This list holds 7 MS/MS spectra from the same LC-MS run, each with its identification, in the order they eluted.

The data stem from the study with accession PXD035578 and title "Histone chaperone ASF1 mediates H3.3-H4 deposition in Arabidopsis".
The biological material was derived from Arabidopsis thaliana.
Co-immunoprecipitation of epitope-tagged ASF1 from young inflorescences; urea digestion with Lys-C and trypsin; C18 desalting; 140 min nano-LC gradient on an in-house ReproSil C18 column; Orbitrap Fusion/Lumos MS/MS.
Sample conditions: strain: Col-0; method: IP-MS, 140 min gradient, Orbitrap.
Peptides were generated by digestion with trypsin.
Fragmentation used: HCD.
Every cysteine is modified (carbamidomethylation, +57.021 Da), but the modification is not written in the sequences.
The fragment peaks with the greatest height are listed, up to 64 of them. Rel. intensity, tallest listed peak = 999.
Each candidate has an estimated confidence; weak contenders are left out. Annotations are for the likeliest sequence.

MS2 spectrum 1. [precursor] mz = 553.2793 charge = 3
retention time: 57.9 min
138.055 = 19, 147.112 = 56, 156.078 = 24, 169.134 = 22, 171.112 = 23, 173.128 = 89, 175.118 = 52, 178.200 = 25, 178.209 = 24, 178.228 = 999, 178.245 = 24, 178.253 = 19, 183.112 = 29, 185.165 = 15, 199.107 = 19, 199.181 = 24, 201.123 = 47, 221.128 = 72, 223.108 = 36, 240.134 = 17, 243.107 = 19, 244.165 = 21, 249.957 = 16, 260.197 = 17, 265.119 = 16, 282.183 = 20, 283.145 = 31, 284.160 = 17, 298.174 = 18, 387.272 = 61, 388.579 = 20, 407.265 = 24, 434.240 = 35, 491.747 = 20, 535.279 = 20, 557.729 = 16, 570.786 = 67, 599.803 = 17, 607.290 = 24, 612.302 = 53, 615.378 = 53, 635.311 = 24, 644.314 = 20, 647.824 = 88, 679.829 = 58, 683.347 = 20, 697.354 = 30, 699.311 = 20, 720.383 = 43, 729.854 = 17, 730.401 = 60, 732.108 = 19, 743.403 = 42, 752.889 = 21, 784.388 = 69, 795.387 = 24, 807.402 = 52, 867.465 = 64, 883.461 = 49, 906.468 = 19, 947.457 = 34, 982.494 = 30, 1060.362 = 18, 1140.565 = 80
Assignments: 175.118 = y1, 387.272 = y3, 615.378 = y5, 730.401 = y6, 867.465 = y7, 434.240 = y7^2+, 982.494 = y8, 491.747 = y8^2+, 1140.565 = y10, 570.786 = y10^2+, 644.314 = y11^2+, 679.829 = y12^2+, 201.123 = b2, 612.302 = y11-64^2+, 647.824 = y12-64^2+, 183.112 = b2-18, 282.183 = b3-18, 173.128 = a2
Ranking:
1. VTVAM(+15.99)GTDHDLDLVR 99%
Mods: oxidation on M5
Formula: C69H116N20O25S
Backbone bonds with an ion: 10 of 14

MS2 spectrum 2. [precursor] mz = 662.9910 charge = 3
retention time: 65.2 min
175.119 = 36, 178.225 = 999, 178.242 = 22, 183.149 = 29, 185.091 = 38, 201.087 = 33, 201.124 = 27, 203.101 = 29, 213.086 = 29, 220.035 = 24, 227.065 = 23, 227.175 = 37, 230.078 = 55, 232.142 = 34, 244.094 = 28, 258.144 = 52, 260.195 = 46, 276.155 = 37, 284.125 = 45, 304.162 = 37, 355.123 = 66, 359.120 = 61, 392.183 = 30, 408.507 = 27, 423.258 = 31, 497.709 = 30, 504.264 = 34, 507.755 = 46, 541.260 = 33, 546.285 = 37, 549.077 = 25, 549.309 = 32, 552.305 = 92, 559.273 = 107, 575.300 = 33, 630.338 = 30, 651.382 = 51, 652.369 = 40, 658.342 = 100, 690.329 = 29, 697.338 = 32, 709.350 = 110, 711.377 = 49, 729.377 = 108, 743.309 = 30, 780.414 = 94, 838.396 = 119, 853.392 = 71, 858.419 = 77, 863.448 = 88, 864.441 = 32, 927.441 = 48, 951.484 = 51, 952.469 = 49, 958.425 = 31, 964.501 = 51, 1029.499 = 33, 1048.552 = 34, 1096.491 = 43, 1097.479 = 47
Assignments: 260.195 = y2, 423.258 = y3, 552.305 = y4, 651.382 = y5, 780.414 = y6, 927.441 = y7, 559.273 = b5, 658.342 = b6, 729.377 = b7, 858.419 = b8, 863.448 = y7-64, 964.501 = y8-64, 541.260 = b5-18, 711.377 = b7-18, 392.183 = internal VEY
Ranking:
1. KTEAEVAETTM(+15.99)EVEYLK 99%
Mods: oxidation on M11
Formula: C85H139N19O33S
Backbone bonds with an ion: 10 of 16

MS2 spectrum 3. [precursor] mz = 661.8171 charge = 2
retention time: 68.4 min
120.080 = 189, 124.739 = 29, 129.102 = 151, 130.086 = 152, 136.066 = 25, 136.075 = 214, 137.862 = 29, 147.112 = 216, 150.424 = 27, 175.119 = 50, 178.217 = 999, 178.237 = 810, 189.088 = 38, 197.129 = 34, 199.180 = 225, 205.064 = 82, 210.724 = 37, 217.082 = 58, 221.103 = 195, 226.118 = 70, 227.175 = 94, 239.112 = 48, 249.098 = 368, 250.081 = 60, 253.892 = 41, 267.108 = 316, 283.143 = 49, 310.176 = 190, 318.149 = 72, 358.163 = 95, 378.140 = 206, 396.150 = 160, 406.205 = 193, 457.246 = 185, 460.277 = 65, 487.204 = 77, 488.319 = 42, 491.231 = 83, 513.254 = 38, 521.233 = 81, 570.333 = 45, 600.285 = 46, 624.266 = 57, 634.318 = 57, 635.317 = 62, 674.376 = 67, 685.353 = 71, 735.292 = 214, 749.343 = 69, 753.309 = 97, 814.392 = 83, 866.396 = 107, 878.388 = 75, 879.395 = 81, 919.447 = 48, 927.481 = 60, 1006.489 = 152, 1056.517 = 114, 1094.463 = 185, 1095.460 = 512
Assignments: 147.112 = y1, 310.176 = y2, 457.246 = y3, 570.333 = y4, 685.353 = y5, 814.392 = y6, 927.481 = y7, 1056.517 = y8, 267.108 = b2, 396.150 = b3, 753.309 = b6, 866.396 = b7, 129.102 = y1-18, 130.086 = y1-17, 249.098 = b2-18, 378.140 = b3-18, 491.231 = b4-18, 735.292 = b6-18, 239.112 = a2, 358.163 = internal IED, 487.204 = internal EIED, 120.080 = immonium F, 136.075 = immonium Y
Ranking:
1. EHEIEDIFYK 99%
Mods: none
Formula: C61H87N13O20
Backbone bonds with an ion: 8 of 9

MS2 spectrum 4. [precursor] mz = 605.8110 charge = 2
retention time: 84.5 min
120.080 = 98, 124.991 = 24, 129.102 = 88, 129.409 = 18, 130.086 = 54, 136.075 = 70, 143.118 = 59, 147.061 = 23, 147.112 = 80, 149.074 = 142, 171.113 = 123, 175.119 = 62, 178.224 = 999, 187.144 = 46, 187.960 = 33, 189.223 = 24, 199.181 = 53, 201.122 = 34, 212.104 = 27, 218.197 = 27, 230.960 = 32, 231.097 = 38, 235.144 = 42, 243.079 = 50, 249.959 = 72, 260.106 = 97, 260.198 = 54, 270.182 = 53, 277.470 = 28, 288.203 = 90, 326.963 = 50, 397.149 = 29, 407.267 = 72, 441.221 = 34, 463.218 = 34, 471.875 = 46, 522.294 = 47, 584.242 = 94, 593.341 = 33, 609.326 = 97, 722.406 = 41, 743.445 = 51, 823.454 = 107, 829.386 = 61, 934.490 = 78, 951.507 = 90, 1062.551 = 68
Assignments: 147.112 = y1, 260.198 = y2, 407.267 = y3, 522.294 = y4, 609.326 = y5, 722.406 = y6, 823.454 = y7, 951.507 = y8, 260.106 = b2, 129.102 = y1-18, 130.086 = y1-17, 934.490 = y8-17, 1062.551 = y9-17, 243.079 = b2-17, 463.218 = internal LSDF, 120.080 = immonium F
Ranking:
1. MQQTLSDFLK 99%
Mods: none
Formula: C53H87N13O17S
Backbone bonds with an ion: 8 of 9

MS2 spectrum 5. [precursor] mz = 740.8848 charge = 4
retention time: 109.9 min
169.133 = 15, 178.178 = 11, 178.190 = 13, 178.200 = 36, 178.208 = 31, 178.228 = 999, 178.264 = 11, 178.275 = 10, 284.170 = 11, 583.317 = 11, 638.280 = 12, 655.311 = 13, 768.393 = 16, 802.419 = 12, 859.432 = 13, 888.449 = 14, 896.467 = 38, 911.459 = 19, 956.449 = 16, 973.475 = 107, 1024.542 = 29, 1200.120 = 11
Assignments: 284.170 = y2, 583.317 = y5, 911.459 = y8, 1024.542 = y9, 896.467 = y16^2+, 802.419 = b7, 859.432 = b8, 973.475 = b9, 956.449 = b9-17
Ranking:
1. KGCTIIEGNPVPLTDNNIIEQALGEHK 90%
Mods: only the fixed ones
Formula: C127H210N36O43S
Backbone bonds with an ion: 8 of 26

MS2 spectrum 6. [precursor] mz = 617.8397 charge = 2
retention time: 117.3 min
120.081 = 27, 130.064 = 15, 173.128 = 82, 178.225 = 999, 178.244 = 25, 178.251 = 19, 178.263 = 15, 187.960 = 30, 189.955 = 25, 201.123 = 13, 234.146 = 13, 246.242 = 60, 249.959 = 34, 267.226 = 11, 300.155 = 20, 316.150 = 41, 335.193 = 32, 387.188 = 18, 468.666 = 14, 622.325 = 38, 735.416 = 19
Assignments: 234.146 = y2, 335.193 = y3, 622.325 = y6, 735.416 = y7, 201.123 = b2, 316.150 = b3, 387.188 = b4, 173.128 = a2
Ranking:
1. SLDALLGMVTSK 99%
Mods: none
Formula: C53H95N13O18S
Backbone bonds with an ion: 7 of 11

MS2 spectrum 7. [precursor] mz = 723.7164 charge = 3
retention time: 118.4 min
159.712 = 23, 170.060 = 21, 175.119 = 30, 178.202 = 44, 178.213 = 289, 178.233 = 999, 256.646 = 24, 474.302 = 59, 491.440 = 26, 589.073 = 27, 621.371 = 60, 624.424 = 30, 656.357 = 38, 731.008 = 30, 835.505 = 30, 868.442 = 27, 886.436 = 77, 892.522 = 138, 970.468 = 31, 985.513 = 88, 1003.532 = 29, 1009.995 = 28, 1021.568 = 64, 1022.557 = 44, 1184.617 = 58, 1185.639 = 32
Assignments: 175.119 = y1, 474.302 = y4, 621.371 = y5, 835.505 = y7, 892.522 = y8, 1021.568 = y9, 1184.617 = y10, 656.357 = b6, 886.436 = b8, 985.513 = b9, 868.442 = b8-18
Ranking:
1. KQVGGWTEVYEGLTFVTVR 99%
Mods: none
Formula: C100H153N25O29
Backbone bonds with an ion: 9 of 18